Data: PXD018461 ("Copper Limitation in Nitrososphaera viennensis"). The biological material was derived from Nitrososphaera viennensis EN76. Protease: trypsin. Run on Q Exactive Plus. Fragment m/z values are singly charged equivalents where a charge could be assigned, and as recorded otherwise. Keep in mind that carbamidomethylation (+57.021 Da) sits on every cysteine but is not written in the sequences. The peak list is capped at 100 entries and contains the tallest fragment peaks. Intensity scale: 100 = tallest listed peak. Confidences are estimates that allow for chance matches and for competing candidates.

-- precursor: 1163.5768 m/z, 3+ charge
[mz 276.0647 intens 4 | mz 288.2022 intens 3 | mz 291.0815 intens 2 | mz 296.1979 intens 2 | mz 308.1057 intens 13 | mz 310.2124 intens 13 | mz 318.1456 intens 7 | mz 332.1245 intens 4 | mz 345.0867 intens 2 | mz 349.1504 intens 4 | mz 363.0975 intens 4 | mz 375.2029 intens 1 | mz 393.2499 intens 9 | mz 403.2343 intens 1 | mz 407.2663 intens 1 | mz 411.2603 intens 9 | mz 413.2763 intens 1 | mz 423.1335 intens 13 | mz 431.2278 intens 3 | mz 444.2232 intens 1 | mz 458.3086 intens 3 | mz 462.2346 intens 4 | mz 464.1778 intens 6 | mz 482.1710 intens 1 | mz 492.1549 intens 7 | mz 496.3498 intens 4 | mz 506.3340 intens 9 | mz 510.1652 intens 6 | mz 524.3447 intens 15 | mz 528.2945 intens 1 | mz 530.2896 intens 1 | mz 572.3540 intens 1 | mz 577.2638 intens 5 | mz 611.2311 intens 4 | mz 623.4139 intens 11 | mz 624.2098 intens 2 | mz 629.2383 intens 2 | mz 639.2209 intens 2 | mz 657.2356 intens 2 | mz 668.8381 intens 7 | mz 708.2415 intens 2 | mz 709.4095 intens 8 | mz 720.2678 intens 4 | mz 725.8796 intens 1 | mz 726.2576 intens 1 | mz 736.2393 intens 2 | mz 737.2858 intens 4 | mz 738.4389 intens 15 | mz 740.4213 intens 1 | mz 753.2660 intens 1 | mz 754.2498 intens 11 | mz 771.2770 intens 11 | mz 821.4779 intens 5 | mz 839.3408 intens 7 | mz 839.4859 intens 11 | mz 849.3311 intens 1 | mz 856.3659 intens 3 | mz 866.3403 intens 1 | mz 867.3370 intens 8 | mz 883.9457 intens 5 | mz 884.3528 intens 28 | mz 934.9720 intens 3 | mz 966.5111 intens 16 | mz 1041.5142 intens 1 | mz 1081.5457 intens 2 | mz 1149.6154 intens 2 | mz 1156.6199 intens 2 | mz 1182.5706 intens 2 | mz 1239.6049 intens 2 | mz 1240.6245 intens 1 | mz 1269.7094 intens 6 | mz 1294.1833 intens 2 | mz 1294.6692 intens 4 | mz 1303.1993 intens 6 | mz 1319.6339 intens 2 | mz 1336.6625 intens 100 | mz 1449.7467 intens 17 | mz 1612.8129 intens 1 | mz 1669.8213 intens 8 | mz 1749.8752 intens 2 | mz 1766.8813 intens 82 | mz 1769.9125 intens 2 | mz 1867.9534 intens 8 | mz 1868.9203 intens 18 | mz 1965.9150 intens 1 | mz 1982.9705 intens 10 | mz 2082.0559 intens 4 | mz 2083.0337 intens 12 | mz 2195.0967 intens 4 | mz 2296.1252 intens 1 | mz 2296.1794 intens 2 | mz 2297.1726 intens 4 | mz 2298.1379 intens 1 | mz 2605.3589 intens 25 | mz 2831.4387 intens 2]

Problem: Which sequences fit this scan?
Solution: FCDSFNIPIVTLVDTPGYLPGTDQEHNGIIR, probability 0.99

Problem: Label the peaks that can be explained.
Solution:
mz,ion
276.0647,int CD
288.2022,y2
308.1057,b2
310.2124,int PIV
318.1456,int PGY
345.0867,int CDS-H2O
349.1504,int SFN
363.0975,int CDS
375.2029,int FNI
411.2603,int PIVT
413.2763,int VTLV
423.1335,b3
431.2278,int PGYL
458.3086,y4
462.2346,int SFNI
464.1778,int DSFN
482.1710,a4
492.1549,b4-H2O
510.1652,b4
524.3447,int PIVTL
572.3540,y5
623.4139,int PIVTLV
629.2383,a5
639.2209,b5-H2O
657.2356,b5
668.8381,y12++
709.4095,y6
753.2660,b6-H2O
754.2498,b6-NH3
771.2770,b6
856.3659,a7
866.3403,b7-H2O
867.3370,b7-NH3
883.9457,y16++
884.3528,b7
966.5111,y8
1041.5142,y19++
1081.5457,y9
1182.5706,y10
1239.6049,y11
1294.1833,y24-H2O++
1294.6692,y24-NH3++
1303.1993,y24++
1319.6339,y12-NH3
1336.6625,y12
1449.7467,y13
1612.8129,y14
1669.8213,y15
1749.8752,y16-NH3
1766.8813,y16
1867.9534,y17
1965.9150,y18-NH3
1982.9705,y18
2082.0559,y19
2195.0967,y20
2296.1794,y21
2297.1726,y21 13C
2605.3589,y24

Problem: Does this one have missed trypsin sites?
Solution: No.